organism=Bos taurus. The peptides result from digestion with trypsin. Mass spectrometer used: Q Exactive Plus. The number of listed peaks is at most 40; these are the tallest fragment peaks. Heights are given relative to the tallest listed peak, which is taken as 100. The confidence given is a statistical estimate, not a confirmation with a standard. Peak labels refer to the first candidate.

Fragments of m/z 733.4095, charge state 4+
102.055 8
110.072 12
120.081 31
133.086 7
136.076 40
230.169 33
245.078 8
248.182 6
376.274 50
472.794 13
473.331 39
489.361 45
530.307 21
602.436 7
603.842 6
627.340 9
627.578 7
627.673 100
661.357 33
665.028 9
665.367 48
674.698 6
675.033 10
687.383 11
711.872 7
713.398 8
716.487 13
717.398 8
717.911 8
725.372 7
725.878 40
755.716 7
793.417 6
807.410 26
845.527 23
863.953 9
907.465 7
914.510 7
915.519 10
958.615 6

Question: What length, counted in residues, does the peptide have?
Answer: A total of 18 residues.

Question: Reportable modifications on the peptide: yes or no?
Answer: Yes, as follows: a TMT 6/10/11-plex tag on the N-terminus, a TMT 6/10/11-plex tag on K1, oxidation on M11 and a TMT 6/10/11-plex tag on K18.

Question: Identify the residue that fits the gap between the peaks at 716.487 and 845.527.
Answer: The spacing of 129.040 matches glutamate (E), whose residue mass is 129.043.

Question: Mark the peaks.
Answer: 376.274 is y1 +K[+229.1629], 489.361 is y2 +I, 716.487 is y4 +NI, 845.527 is y5 +E, 958.615 is y6 +I, 472.794 is b4^2+, 530.307 is b5^2+ +D, 603.842 is b6^2+ +F, 661.357 is b7^2+ +D, 725.878 is b8^2+ +E, 807.410 is b9^2+ +Y, 863.953 is b10^2+ +I, 245.078 is internal ED, 102.055 is imm(E), 120.081 is imm(F), 136.076 is imm(Y), 230.169 is tag ion

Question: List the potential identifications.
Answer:
1. [+229.1629]-K[+229.1629]LEDDFDEYIM[+15.9949]VIENIIK[+229.1629] 99%